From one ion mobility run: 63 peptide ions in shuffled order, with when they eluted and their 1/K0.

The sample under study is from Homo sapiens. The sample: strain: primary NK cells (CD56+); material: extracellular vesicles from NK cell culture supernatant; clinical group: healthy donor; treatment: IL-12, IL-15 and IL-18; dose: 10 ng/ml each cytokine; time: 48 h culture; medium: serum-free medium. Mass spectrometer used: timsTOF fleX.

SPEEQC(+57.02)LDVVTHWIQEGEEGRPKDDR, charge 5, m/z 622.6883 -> 1/K0 0.873, RT 34.8 min
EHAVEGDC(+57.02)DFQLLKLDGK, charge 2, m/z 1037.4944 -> 1/K0 1.263, RT 27.0 min
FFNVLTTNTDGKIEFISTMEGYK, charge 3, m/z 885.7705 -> 1/K0 1.108, RT 47.2 min
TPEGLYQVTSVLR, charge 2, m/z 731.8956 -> 1/K0 1.032, RT 34.9 min
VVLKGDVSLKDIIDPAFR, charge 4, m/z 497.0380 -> 1/K0 0.872, RT 37.8 min
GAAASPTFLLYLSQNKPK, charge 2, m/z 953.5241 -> 1/K0 1.275, RT 34.2 min
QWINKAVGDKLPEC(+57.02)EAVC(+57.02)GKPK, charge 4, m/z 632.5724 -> 1/K0 0.921, RT 18.9 min
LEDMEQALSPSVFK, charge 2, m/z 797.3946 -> 1/K0 1.067, RT 35.9 min
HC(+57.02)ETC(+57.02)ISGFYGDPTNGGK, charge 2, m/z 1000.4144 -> 1/K0 1.127, RT 18.6 min
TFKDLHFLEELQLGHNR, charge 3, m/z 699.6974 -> 1/K0 0.979, RT 32.1 min
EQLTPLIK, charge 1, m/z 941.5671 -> 1/K0 1.139, RT 16.1 min
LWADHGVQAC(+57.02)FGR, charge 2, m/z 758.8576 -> 1/K0 1.053, RT 21.8 min
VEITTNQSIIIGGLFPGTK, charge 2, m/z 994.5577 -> 1/K0 1.226, RT 46.9 min
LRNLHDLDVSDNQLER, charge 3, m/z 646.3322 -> 1/K0 0.897, RT 19.1 min
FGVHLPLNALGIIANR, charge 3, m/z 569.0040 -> 1/K0 0.886, RT 52.4 min
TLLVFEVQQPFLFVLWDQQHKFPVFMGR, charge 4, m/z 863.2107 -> 1/K0 1.037, RT 61.1 min
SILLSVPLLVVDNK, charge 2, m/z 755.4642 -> 1/K0 1.124, RT 53.4 min
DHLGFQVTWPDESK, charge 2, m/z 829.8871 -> 1/K0 1.087, RT 34.1 min
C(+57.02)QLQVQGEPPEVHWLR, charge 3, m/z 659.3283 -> 1/K0 0.922, RT 29.3 min
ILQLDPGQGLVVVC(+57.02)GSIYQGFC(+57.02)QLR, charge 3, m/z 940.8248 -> 1/K0 1.166, RT 56.6 min
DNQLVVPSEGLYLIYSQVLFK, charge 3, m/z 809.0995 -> 1/K0 1.040, RT 63.1 min
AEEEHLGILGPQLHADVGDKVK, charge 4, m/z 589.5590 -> 1/K0 0.862, RT 22.9 min
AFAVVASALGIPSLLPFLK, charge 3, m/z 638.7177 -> 1/K0 1.008, RT 63.4 min
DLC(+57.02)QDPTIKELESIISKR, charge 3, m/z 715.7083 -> 1/K0 0.936, RT 43.4 min
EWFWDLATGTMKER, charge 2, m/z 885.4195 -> 1/K0 1.118, RT 43.1 min
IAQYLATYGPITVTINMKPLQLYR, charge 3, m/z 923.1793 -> 1/K0 1.158, RT 50.6 min
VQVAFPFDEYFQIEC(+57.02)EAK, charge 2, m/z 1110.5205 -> 1/K0 1.265, RT 53.8 min
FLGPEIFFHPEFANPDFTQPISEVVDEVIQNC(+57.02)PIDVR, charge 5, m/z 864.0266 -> 1/K0 1.099, RT 65.1 min
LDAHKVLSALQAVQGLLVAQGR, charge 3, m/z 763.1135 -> 1/K0 1.075, RT 54.5 min
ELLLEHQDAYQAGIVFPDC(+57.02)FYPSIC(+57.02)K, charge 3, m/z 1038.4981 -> 1/K0 1.065, RT 49.4 min
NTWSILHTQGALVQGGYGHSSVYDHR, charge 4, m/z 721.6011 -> 1/K0 0.952, RT 25.6 min
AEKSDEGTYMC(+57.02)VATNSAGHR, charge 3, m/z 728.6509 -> 1/K0 0.969, RT 11.7 min
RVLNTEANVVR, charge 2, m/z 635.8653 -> 1/K0 1.004, RT 10.6 min
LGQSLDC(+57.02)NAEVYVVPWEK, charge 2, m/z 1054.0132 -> 1/K0 1.208, RT 38.9 min
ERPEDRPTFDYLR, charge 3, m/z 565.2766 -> 1/K0 0.851, RT 17.9 min
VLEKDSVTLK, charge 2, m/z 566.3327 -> 1/K0 0.928, RT 11.6 min
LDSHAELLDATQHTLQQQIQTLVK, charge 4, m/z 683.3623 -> 1/K0 0.927, RT 45.0 min
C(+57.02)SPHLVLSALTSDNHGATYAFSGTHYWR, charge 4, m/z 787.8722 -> 1/K0 1.041, RT 32.9 min
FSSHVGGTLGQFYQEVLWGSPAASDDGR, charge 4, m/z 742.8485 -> 1/K0 0.963, RT 46.7 min
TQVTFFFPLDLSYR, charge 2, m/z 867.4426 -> 1/K0 1.107, RT 56.6 min
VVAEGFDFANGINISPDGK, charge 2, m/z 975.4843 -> 1/K0 1.152, RT 40.8 min
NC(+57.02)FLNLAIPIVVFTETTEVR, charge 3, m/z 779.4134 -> 1/K0 1.052, RT 63.2 min
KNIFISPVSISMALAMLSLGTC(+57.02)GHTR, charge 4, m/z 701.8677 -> 1/K0 0.969, RT 57.9 min
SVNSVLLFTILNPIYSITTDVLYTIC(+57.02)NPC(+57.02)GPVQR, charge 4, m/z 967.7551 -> 1/K0 1.160, RT 65.8 min
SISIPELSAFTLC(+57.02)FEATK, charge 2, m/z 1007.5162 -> 1/K0 1.208, RT 56.3 min
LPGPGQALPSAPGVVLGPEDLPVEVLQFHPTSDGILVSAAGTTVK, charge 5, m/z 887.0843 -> 1/K0 1.142, RT 58.4 min
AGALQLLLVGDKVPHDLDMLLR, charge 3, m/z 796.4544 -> 1/K0 1.061, RT 53.8 min
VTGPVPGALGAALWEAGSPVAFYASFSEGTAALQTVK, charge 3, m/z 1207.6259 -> 1/K0 1.276, RT 62.9 min
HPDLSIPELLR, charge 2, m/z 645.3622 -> 1/K0 0.987, RT 33.3 min
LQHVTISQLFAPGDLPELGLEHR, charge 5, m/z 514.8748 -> 1/K0 0.860, RT 44.9 min
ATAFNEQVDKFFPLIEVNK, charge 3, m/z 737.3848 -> 1/K0 1.000, RT 46.6 min
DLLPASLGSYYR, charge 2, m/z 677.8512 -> 1/K0 0.963, RT 38.0 min
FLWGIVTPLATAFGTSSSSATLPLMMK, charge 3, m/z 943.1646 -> 1/K0 1.232, RT 63.7 min
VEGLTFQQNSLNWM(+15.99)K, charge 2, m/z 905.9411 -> 1/K0 1.126, RT 32.2 min
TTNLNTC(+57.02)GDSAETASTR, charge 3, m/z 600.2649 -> 1/K0 0.875, RT 10.3 min
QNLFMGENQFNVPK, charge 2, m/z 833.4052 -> 1/K0 1.110, RT 32.2 min
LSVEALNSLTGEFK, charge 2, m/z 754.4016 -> 1/K0 1.032, RT 41.0 min
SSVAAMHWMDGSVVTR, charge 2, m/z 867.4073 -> 1/K0 1.124, RT 27.1 min
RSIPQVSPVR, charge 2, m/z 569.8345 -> 1/K0 0.914, RT 11.5 min
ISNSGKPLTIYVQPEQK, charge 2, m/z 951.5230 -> 1/K0 1.177, RT 19.0 min
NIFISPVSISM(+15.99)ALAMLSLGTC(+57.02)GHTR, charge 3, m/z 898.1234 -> 1/K0 1.142, RT 60.8 min
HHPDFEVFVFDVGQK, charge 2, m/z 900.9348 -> 1/K0 1.115, RT 34.6 min
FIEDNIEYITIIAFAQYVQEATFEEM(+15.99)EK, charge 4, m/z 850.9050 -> 1/K0 1.055, RT 65.3 min